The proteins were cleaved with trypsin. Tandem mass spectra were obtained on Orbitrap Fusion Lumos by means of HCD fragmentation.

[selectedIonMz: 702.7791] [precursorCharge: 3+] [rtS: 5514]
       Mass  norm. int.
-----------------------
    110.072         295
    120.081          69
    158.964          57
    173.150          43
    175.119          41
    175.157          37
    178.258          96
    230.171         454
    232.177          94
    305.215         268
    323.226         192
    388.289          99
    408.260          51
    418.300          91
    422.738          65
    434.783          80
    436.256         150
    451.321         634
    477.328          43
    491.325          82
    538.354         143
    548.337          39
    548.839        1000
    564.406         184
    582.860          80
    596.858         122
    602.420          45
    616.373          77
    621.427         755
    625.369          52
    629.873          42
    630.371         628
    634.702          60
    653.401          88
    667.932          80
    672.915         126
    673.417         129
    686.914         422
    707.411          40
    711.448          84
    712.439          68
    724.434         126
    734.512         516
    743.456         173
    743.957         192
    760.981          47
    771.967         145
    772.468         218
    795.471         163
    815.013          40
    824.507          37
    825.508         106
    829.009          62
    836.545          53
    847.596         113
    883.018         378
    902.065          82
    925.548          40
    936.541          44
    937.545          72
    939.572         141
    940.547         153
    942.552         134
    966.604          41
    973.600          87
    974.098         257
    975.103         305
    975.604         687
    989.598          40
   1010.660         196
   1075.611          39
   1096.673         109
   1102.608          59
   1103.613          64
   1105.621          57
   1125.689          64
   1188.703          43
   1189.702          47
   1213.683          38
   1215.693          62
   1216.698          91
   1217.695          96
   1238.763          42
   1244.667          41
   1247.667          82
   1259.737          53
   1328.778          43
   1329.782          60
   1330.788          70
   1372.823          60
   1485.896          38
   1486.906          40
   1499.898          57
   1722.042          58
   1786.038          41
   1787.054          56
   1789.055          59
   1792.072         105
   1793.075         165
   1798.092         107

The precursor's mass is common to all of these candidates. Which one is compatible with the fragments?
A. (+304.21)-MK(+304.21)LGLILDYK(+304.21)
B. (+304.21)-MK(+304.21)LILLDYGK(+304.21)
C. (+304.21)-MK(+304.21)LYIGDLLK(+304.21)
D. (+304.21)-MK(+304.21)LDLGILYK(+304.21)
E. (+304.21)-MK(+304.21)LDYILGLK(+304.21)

Candidate E, (+304.21)-MK(+304.21)LDYILGLK(+304.21). Matched b and y ions by option: 6 for A, 6 for B, 8 for C, 9 for D and 20 for E.

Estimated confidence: high, 99%
Fragment ions: 305.215 is whole tag | 408.260 is a1 | 434.783 is b2++ | 436.256 is b1 | 451.321 is y1 | 491.325 is b3++ | 548.839 is b4++ | 564.406 is y2 | 621.427 is y3 | 630.371 is b5++ | 686.914 is b6++ | 734.512 is y4 | 743.456 is b7++ | 743.957 is b7++ isotope | 771.967 is b8++ | 772.468 is b8++ isotope | 847.596 is y5 | 1010.660 is y6 | 1096.673 is b4 | 1125.689 is y7 | 1238.763 is y8 | 1259.737 is b5 | 1372.823 is b6 | 1485.896 is b7 | 1486.906 is b7 isotope